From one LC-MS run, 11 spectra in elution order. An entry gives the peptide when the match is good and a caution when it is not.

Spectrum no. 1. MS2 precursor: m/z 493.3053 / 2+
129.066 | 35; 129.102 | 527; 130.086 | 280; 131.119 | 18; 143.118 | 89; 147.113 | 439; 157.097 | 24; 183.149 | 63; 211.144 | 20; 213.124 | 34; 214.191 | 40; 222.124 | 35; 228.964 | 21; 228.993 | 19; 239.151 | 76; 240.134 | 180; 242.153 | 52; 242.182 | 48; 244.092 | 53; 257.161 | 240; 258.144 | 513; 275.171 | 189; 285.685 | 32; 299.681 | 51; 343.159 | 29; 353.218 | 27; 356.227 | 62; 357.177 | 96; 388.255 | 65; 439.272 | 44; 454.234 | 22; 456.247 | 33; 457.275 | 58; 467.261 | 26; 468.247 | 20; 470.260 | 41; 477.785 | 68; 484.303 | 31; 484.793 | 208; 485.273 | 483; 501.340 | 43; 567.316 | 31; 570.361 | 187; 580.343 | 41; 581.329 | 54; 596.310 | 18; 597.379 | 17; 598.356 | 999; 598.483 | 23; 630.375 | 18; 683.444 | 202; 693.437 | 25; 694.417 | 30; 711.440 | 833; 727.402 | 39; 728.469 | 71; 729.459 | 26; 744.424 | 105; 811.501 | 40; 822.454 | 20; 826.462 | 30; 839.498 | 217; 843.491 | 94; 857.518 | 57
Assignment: K(me)VNELIQK 90%
Mods: methylation on K1; Elemental formula: C44H80N12O13; Cleavages seen: 7 of 7; Neutral mass: 984.596 Da
Peak assignments: 129.102: y1-H2O, 130.086: y1-NH3, 147.113: y1, 214.191: a2, 244.092: internal NE, 257.161: y2-H2O, 258.144: y2-NH3, 275.171: y2, 299.681: b5++, 343.159: internal VNE, 356.227: b3, 357.177: internal NEL, 388.255: y3, 456.247: internal VNEL, 457.275: a4, 467.261: b4-H2O, 468.247: b4-NH3, 470.260: internal NELI, 484.303: precursor-H2O++, 484.793: precursor-NH3++, 485.273: b4, 501.340: y4, 570.361: a5, 580.343: b5-H2O, 581.329: b5-NH3, 598.356: b5, 683.444: a6, 694.417: b6-NH3, 711.440: b6, 727.402: y6-NH3, 744.424: y6, 811.501: a7, 826.462: y7-NH3, 839.498: b7, 843.491: y7

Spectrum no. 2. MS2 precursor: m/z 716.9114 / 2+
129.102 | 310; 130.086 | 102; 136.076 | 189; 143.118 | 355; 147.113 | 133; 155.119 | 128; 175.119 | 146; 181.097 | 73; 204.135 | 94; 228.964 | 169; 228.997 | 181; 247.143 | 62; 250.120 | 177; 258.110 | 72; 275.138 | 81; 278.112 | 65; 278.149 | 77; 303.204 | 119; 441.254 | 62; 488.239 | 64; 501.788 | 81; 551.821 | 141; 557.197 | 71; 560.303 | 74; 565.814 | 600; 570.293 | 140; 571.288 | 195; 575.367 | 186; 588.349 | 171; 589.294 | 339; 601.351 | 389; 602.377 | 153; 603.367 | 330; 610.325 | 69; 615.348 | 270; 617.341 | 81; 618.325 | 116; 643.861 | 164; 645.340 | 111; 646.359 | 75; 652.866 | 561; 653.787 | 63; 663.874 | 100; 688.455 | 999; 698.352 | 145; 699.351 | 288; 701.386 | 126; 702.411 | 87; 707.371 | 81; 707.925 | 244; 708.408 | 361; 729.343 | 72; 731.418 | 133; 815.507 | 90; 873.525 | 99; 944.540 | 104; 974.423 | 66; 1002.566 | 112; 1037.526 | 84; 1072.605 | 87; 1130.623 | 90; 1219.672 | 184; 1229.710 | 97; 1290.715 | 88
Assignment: K(me)AFQELK(me)EQVGK 90%
Mods: methylation on K1 and methylation on K7; Elemental formula: C65H109N17O19; Cleavages seen: 11 of 11; Neutral mass: 1431.808 Da
Peak assignments: 129.102: y1-H2O, 130.086: y1-NH3, 147.113: y1, 204.135: y2, 303.204: y3, 501.788: b8++, 560.303: y5, 565.814: b9++, 615.348: b10++, 618.325: b5, 643.861: b11++, 702.411: y6, 708.408: precursor-NH3++, 731.418: b6, 815.507: y7, 873.525: b7, 944.540: y8, 1002.566: b8, 1072.605: y9, 1130.623: b9, 1219.672: y10, 1229.710: b10, 1290.715: y11

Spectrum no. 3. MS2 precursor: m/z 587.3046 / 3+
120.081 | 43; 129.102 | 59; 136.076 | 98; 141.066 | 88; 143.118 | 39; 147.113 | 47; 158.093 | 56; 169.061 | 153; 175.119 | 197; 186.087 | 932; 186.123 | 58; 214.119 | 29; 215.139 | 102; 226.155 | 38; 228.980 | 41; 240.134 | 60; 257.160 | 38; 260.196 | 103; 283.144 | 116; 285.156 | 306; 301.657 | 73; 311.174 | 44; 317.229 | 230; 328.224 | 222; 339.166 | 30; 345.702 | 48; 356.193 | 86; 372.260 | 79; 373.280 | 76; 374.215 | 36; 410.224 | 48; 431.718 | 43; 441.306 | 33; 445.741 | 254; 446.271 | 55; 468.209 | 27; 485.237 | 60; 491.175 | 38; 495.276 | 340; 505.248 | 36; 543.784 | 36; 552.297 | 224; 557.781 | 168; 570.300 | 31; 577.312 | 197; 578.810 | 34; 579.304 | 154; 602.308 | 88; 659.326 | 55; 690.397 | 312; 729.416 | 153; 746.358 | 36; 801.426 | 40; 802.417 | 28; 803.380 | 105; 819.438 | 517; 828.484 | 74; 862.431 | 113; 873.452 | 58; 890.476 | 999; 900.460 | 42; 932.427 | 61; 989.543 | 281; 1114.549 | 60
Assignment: IK(me)VSE(me)SGVEGSGPMAQR 35%
Neutral mass: 1758.892 Da
Peak assignments: 158.093: y1-NH3, 175.119: y1, 301.657: y5++, 374.215: y3, 505.248: y4, 602.308: y5, 659.326: y6, 729.416: b7, 746.358: y7, 803.380: y8, 828.484: b8, 932.427: y9

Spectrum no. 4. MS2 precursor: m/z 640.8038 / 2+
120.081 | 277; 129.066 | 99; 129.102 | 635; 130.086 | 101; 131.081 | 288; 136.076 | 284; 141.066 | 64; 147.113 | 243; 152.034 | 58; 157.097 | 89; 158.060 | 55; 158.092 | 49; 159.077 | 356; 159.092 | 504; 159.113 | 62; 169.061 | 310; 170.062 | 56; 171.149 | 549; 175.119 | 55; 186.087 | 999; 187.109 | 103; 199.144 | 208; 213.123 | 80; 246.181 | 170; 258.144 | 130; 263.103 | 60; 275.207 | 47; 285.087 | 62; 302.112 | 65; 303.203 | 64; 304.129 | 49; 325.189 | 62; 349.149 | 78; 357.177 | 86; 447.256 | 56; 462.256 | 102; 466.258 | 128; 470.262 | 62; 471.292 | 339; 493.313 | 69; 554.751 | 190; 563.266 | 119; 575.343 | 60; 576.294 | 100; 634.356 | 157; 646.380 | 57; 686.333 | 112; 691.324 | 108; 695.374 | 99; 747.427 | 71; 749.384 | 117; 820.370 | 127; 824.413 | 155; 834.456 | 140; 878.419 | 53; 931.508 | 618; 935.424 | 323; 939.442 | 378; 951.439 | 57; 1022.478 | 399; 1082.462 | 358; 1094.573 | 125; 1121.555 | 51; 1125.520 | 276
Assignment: VVFDEN(deam)ENSVK 98%
Mods: deamidation on N6; Elemental formula: C55H85N13O22; Cleavages seen: 7 of 10; Neutral mass: 1279.593 Da
Peak assignments: 120.081: Imm-F, 129.102: y1-H2O, 130.086: y1-NH3, 147.113: y1, 171.149: a2, 199.144: b2, 246.181: y2, 447.256: y4, 576.294: y5, 691.324: y6, 820.370: y7, 1082.462: y9

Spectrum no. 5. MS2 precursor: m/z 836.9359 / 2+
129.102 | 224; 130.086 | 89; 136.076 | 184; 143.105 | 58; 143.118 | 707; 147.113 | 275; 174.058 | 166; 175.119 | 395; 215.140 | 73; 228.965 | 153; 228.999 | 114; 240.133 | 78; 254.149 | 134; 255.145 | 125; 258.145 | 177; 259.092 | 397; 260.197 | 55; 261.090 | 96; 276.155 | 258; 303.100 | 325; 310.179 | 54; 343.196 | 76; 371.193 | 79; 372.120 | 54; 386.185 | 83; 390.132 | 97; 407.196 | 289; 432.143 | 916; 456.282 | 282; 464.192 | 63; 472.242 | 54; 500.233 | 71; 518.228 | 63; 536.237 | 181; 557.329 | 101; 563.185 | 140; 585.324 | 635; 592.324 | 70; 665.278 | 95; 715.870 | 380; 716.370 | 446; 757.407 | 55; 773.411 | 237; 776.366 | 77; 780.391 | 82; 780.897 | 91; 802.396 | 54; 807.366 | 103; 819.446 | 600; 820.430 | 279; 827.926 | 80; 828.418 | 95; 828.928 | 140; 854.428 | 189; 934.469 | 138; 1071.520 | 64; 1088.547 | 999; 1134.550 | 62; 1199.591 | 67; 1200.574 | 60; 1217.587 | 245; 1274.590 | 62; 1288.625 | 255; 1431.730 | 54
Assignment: LEK(me)AEPGDNIGFNVR 90%
Mods: methylation on K3; Elemental formula: C73H117N21O24; Cleavages seen: 9 of 14; Neutral mass: 1671.857 Da
Peak assignments: 175.119: y1, 215.140: a2, 343.196: internal EK(me)A, 456.282: b4, 472.242: internal EK(me)AE, 557.329: a5, 585.324: b5, 592.324: y5, 715.870: y13++, 716.370: y13++ M+1, 780.391: y14++, 780.897: y14++ M+1, 819.446: y7, 827.926: precursor-H2O++, 828.418: precursor-NH3++, 854.428: b8, 934.469: y8, 1071.520: y10-NH3, 1088.547: y10, 1199.591: y11-H2O, 1200.574: y11-NH3, 1217.587: y11, 1288.625: y12

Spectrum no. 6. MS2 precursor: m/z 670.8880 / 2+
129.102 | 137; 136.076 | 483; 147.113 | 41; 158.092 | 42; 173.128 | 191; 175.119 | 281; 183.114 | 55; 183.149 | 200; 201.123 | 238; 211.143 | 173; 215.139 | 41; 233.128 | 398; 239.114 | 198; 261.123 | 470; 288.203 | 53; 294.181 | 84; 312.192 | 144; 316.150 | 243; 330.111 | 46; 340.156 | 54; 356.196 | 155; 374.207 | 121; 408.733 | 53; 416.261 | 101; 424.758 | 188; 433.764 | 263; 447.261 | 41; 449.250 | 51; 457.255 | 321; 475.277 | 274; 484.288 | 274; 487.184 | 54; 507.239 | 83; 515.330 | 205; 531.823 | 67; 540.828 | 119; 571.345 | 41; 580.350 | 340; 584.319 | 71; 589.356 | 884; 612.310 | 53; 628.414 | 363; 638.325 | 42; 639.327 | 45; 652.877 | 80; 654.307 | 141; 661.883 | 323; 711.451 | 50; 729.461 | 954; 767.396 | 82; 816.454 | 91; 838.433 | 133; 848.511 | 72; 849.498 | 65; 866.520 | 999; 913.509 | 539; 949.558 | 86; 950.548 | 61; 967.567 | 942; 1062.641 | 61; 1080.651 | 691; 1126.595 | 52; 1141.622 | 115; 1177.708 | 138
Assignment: not identified
Neutral mass: 1339.761 Da

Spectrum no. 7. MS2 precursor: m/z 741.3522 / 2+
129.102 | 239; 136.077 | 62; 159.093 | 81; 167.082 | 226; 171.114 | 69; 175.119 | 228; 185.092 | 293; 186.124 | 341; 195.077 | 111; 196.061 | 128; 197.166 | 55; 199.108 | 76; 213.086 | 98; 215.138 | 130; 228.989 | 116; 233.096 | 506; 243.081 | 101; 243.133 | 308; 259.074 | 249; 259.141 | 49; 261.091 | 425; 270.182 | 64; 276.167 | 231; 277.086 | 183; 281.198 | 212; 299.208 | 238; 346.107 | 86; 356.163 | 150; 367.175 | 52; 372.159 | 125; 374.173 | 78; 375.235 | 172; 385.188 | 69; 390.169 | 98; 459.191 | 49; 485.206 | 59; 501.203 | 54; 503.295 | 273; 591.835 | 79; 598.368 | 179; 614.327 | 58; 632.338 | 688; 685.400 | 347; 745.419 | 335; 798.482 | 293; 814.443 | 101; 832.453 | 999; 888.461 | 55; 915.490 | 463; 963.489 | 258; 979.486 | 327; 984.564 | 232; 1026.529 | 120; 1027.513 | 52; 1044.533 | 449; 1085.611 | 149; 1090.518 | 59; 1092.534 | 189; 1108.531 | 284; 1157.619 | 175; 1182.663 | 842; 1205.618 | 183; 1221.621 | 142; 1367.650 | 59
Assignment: no reliable match
Neutral mass: 1480.690 Da

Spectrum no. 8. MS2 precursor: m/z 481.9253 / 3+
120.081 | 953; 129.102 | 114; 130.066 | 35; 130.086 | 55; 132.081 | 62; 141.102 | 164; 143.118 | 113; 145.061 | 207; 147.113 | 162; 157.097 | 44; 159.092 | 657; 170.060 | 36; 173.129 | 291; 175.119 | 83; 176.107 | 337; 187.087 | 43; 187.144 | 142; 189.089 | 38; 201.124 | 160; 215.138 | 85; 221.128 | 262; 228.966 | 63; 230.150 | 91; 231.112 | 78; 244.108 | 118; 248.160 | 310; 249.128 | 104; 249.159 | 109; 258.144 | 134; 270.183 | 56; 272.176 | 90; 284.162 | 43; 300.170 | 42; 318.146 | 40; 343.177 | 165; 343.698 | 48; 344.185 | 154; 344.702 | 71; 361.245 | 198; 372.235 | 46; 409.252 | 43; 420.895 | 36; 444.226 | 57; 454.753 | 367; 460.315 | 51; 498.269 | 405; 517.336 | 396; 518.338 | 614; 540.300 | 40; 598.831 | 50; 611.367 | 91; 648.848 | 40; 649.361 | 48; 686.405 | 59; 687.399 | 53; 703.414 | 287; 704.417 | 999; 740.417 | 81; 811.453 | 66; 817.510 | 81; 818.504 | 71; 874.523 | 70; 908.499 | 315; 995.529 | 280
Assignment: FTSISPAEFFK(me)R 85%
Mods: methylation on K11; Elemental formula: C69H102N16O18; Cleavages seen: 8 of 11; Neutral mass: 1442.754 Da
Peak assignments: 120.081: Imm-F, 175.119: y1, 221.128: a2, 231.112: b2-H2O, 249.128: b2, 318.146: b3-H2O, 454.753: y7++, 498.269: y8++, 611.367: y4, 648.848: y11++, 740.417: y5, 811.453: y6, 908.499: y7, 995.529: y8

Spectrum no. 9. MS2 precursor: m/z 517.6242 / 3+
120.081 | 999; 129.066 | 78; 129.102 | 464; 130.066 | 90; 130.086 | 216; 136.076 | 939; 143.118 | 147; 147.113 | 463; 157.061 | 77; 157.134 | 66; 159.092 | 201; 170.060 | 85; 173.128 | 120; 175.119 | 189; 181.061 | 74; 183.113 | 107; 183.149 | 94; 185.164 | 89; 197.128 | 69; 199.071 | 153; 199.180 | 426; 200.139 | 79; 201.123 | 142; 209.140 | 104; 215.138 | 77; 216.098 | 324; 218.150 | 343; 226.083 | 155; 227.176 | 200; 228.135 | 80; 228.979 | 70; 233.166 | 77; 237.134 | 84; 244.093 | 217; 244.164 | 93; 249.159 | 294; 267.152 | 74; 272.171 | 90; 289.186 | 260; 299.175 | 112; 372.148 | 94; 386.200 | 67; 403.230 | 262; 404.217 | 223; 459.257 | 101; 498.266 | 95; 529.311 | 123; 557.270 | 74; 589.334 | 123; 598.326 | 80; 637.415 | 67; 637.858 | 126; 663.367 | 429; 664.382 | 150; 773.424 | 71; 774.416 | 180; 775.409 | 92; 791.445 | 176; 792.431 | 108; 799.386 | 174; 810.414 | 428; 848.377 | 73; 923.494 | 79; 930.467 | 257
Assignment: no confident match
Neutral mass: 1549.851 Da

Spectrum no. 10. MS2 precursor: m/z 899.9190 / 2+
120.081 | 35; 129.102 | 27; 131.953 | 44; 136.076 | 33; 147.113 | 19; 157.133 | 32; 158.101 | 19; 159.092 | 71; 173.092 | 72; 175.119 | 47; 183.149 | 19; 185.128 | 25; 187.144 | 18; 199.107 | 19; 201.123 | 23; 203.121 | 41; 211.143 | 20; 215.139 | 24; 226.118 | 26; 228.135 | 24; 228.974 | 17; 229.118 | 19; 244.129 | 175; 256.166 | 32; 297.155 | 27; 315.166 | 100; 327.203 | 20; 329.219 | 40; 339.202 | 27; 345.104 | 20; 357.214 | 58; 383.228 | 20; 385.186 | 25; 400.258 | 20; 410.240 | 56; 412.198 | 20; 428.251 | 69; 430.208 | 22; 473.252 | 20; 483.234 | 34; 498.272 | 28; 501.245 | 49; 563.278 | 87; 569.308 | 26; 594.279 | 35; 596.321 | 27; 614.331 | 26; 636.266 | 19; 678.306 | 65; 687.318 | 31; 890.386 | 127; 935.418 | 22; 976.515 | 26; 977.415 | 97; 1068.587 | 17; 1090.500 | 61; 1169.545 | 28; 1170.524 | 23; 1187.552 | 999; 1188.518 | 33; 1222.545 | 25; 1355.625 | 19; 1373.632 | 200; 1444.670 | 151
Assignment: VQSYVTWGELN(deam)MDGAK 30%
Neutral mass: 1797.823 Da
Peak assignments: 129.102: y1-H2O, 136.076: Imm-Y, 147.113: y1, 159.092: Imm-W, 201.123: y2-NH3, 228.135: b2, 297.155: b3-H2O, 315.166: b3, 636.266: y6, 935.418: y9, 1222.545: y11

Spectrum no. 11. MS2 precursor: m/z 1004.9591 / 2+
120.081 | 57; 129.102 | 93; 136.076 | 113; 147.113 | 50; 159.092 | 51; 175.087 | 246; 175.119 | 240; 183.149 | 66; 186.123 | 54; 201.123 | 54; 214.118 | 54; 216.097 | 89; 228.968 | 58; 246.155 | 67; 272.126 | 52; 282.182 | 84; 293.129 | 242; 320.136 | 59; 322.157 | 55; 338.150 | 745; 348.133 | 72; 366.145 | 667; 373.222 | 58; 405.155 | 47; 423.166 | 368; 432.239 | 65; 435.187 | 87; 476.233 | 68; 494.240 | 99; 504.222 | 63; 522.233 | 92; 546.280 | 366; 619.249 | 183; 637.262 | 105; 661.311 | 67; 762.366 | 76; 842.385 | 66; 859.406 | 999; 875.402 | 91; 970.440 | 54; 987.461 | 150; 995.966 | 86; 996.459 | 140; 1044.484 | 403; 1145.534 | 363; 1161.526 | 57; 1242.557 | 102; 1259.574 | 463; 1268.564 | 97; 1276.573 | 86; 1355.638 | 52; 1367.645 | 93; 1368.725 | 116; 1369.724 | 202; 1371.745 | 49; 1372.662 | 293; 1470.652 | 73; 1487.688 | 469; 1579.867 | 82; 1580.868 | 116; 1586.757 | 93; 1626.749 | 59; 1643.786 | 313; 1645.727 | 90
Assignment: W(ox)YGVDLNTGQPTDNWAR 75%
Neutral mass: 2007.904 Da
Peak assignments: 136.076: Imm-Y, 159.092: Imm-W, 175.087: a1, 175.119: y1, 216.097: internal NT, 246.155: y2, 272.126: internal GVD, 338.150: a2, 348.133: b2-H2O, 366.145: b2, 405.155: b3-H2O, 423.166: b3, 432.239: y3, 435.187: internal YGVD, 494.240: y8++, 504.222: b4-H2O, 522.233: b4, 546.280: y4, 619.249: b5-H2O, 637.262: b5, 661.311: y5, 842.385: y7-NH3, 859.406: y7, 970.440: y8-NH3, 987.461: y8, 995.966: precursor-H2O++, 996.459: precursor-NH3++, 1044.484: y9, 1145.534: y10, 1242.557: y11-NH3, 1259.574: y11, 1355.638: y12-NH3, 1372.662: y12, 1470.652: y13-NH3, 1487.688: y13, 1586.757: y14, 1626.749: y15-NH3, 1643.786: y15

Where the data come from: Sample details: organism: Metallosphaera javensis; material: whole cells; treatment: none (host monoculture). Protease for the digest: trypsin. Measured on Orbitrap Exploris 480 (HCD).